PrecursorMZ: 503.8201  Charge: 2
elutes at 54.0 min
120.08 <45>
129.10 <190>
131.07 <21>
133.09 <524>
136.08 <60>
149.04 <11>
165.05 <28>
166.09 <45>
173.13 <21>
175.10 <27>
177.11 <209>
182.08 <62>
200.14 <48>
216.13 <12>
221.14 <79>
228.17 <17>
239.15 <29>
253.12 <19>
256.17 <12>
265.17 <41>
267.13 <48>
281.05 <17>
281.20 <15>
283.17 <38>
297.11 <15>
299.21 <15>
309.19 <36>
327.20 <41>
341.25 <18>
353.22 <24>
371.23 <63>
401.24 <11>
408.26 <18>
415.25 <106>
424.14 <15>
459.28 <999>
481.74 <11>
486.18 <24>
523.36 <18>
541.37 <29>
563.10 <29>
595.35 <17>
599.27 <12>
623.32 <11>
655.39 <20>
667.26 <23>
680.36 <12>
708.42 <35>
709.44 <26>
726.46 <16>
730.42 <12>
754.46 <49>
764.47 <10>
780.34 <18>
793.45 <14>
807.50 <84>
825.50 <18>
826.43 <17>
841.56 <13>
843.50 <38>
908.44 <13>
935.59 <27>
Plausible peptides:
* AKVLKTVTF: 0.90
Modified residues: none
Theoretical neutral mass: 1005.6223 Da
Intensity explained: 11%
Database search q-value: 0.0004
Measured neutral mass: 1005.626 Da
Residues the ladder does not order: K5-V7
Matched peaks:
| m/z | ion |
|---|---|
| 166.09 | y1 |
| 267.13 | y2 |
| 595.35 | y5 |
| 708.42 | y6 |
| 807.50 | y7 |
| 935.59 | y8 |
| 200.14 | b2 |
| 299.21 | b3 |
| 841.56 | b8 |
| 281.20 | b3-H2O |
| 523.36 | b5-NH3 |
| 120.08 | F immonium |

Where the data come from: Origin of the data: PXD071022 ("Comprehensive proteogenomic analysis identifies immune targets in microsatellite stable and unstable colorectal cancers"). The sample material stems from Homo sapiens. The sample: material: primary tumor tissue (colon); clinical group: colorectal adenocarcinoma; extract: HLA class I peptides (W6/32 immunoprecipitation). No digest: the peptides were measured without adding a protease. Recorded on Orbitrap Ascend.